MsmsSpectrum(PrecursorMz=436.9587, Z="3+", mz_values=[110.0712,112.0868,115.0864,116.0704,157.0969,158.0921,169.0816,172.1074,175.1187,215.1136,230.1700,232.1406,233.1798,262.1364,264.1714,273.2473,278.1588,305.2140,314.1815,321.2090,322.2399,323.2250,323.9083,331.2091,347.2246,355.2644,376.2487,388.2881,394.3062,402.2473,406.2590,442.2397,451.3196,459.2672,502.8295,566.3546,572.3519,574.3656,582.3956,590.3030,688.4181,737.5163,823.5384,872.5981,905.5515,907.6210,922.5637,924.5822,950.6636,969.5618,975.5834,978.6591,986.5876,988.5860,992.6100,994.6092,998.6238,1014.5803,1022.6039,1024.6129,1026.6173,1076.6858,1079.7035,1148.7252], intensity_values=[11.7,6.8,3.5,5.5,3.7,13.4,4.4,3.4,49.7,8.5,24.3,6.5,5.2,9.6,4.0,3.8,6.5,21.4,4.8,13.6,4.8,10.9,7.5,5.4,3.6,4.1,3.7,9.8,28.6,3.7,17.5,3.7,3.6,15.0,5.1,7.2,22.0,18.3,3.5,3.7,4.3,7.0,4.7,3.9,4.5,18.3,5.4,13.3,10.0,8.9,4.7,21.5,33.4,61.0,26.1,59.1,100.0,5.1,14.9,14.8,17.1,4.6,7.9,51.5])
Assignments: 175.1187 (y1); 572.3519 (y6); 978.6591 (b4); 305.2140 (whole tag); 907.6210 (b3); 459.2672 (y5); 158.0921 (y1-NH3); 950.6636 (a4); 215.1136 (y2-NH3); 737.5163 (b1); 112.0868 (immonium R-NH3); 232.1406 (y2); 331.2091 (y3); 314.1815 (y3-NH3); 402.2473 (y4); 442.2397 (y5-NH3)
Interpretation: [+304.2071]-K[+304.2071]IGAVGR (0.99)
Modified residues: a TMTpro tag on the N-terminus and a TMTpro tag on K1 | Theoretical neutral mass: 1307.8534 Da | Precursor mass error: +0.6 ppm | Explained intensity: 24% | Cleavages seen: 6 of 6 | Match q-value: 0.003 | Source protein: Long-chain fatty acid transport protein 2 (Slc27a2, O35488) | Position in protein: 377-383 | Taxon: Mus musculus

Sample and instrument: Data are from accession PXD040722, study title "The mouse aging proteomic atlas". The biological source of the sample is Mus musculus. Sample conditions: strain: C57BL/6J; genotype: wild type; mixed in run: ages 6, 15, 24 and 30 months. Peptides were produced with trypsin as the protease. The experiment used Orbitrap Fusion Lumos as its mass spectrometer.